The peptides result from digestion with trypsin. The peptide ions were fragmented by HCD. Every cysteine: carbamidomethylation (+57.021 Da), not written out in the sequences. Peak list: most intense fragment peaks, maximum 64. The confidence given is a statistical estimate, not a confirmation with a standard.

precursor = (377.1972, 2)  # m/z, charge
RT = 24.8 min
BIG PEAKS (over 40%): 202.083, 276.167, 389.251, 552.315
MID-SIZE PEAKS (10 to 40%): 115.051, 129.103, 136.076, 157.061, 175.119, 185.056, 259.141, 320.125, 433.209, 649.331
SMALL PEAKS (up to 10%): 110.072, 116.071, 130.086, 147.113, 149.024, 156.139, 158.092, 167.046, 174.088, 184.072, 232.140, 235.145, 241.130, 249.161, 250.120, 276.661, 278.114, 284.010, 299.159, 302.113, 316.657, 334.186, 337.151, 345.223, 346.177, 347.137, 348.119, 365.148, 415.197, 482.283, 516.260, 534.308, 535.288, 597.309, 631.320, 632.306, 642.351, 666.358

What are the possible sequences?
SNYITR
Probability correct: 98%

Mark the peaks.
136.076 [immonium Y], 158.092 [y1-NH3], 174.088 [a2], 175.119 [y1], 184.072 [b2-H2O], 185.056 [b2-NH3], 202.083 [b2], 250.120 [internal-NY-CO], 259.141 [y2-NH3], 276.167 [y2], 276.661 [y4^2], 278.114 [internal-NY], 337.151 [a3], 347.137 [b3-H2O], 348.119 [b3-NH3], 365.148 [b3], 389.251 [y3], 534.308 [y4-H2O], 535.288 [y4-NH3], 552.315 [y4], 649.331 [y5-NH3], 666.358 [y5]

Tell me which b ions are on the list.
b2 and b3.

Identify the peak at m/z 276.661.
The peak at m/z 276.661 is assigned to y4^2, which represents the last 4 residues (YITR), charge 2+.

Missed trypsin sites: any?
No site was missed.